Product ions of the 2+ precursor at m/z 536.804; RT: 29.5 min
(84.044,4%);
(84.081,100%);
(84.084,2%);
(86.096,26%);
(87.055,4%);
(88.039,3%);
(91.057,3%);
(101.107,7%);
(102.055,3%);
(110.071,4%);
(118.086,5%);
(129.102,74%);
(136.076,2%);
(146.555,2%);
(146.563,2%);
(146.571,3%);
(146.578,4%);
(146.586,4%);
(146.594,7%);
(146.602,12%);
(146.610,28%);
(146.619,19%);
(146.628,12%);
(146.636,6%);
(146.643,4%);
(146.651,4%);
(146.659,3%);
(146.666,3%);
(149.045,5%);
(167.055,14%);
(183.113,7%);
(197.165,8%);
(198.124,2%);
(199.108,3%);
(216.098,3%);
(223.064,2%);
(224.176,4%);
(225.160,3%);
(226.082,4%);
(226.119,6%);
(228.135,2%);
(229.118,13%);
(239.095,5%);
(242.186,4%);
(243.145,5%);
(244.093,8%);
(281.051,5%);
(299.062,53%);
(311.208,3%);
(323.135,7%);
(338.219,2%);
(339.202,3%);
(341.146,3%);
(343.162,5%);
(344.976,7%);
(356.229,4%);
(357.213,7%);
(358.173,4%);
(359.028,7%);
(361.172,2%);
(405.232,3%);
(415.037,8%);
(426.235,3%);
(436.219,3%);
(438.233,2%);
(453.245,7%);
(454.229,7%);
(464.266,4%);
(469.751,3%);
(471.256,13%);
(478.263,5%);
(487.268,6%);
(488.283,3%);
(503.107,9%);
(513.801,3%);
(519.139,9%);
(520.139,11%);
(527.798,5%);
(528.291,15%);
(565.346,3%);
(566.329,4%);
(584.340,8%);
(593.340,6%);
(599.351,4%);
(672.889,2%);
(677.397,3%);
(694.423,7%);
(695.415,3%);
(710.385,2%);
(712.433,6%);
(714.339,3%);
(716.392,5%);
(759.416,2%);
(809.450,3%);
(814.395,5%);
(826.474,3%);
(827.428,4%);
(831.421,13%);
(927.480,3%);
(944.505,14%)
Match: KLDNKINEV
Assignment confidence: almost certain, 99%
Chemical formula: C46H81N13O16; Monoisotopic mass: 1071.5924 Da; Matched intensity: 42%; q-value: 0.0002; Taxon: Homo sapiens; Neutral mass: 1071.593 Da; Order not shown by the fragments: none
Matched peaks:
m/z 84.081: immonium K-17
m/z 86.096: immonium L/I
m/z 528.291: prec-17^2
m/z 944.505: y8
m/z 471.256: b4
m/z 831.421: y7
m/z 229.118: y2-18
m/z 584.340: y5-18
m/z 454.229: b4-17
m/z 453.245: b4-18
m/z 694.423: b6-18
m/z 357.213: b3
m/z 101.107: a1
m/z 712.433: b6
m/z 814.395: y7-17
m/z 527.798: prec-18^2
m/z 478.263: b8^2
m/z 716.392: y6
m/z 118.086: y1
m/z 343.162: y3-18
m/z 224.176: b2-18
m/z 599.351: b5
m/z 242.186: b2
m/z 358.173: internal-DNK
m/z 87.055: immonium N
m/z 356.229: internal-NKI
m/z 84.044: immonium E-18
m/z 809.450: b7-17
m/z 695.415: b6-17
m/z 339.202: b3-18
m/z 469.751: b8-17^2
m/z 826.474: b7
m/z 927.480: y8-17
m/z 88.039: immonium D
m/z 102.055: immonium E
m/z 225.160: b2-17
m/z 405.232: b7-17^2
m/z 361.172: y3

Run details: The sample under study is from Homo sapiens. Conditions of this sample: run type: fraction series; strain: SK-N-MC expressing HLA-A*02:01; material: cells; health: Ewing sarcoma; treatment: interferon gamma; dose: 100 IU/mL; time: 24 h; extract: HLA class I peptides (bb7.2 immunoprecipitation); fraction: 3. These are peptides measured without any protease digest. Acquired on Orbitrap Fusion with HCD.